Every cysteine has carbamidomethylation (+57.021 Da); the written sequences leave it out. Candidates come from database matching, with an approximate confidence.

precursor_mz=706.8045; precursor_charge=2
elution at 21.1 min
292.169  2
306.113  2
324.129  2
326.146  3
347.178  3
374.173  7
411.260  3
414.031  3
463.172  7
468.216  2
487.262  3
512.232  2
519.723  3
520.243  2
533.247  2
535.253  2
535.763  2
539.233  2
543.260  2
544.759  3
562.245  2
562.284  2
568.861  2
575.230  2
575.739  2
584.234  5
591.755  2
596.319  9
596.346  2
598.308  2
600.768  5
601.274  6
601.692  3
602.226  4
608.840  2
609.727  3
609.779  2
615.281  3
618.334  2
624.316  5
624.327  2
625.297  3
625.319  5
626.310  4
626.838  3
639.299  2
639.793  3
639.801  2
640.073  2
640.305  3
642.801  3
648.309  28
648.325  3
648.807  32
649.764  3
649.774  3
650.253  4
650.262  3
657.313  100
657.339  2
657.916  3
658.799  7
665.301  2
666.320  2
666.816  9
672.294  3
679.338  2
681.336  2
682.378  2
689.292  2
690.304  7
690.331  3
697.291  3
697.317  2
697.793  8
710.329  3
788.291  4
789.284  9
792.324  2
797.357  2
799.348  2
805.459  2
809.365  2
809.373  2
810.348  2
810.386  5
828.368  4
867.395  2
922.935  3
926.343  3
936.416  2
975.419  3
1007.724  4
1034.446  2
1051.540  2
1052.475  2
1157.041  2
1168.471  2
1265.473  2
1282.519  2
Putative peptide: LMELHGEGS[Phospho]SSGK at M+1 (fairly confident, 90%)
Mods: phosphorylation on S9 | Elemental formula: C54H91N16O24PS | Calculated monoisotopic mass: 1410.5850 Da | Explained intensity: 45% | Backbone bonds with an ion: 9 of 12 | Residues the ladder does not order: S9-G12
Fragment ions: precursor-H3PO4++ = 657.313 | a5 = 596.319 | precursor-NH3++ = 697.793 | y9++ = 463.172 | y8-H3PO4 = 690.304 | b3 = 374.173 | y12-H3PO4++ isotope = 601.274 | b5 isotope = 625.319 | y12-H3PO4++ = 600.768 | y11++ = 584.234 | b7 = 810.386 | b5 = 624.316 | y6 = 602.226 | y8 = 788.291 | y12++ isotope = 650.262 | b4 = 487.262 | precursor-H2O++ = 697.291 | y10++ = 519.723 | y12++ = 649.764 | y11-H3PO4++ = 535.253 | b6 = 681.336 | b10-H3PO4++ = 512.232 | b8 = 867.395 | y11-H2O++ = 575.230 | b9-H3PO4 = 936.416 | b12 = 1265.473 | int. HGE = 324.129

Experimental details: The sample was obtained from Homo sapiens. Sample details: strain: HEK293T; material: cell lysate; extract: TiO2 phosphopeptide enrichment. The digest was prepared with trypsin.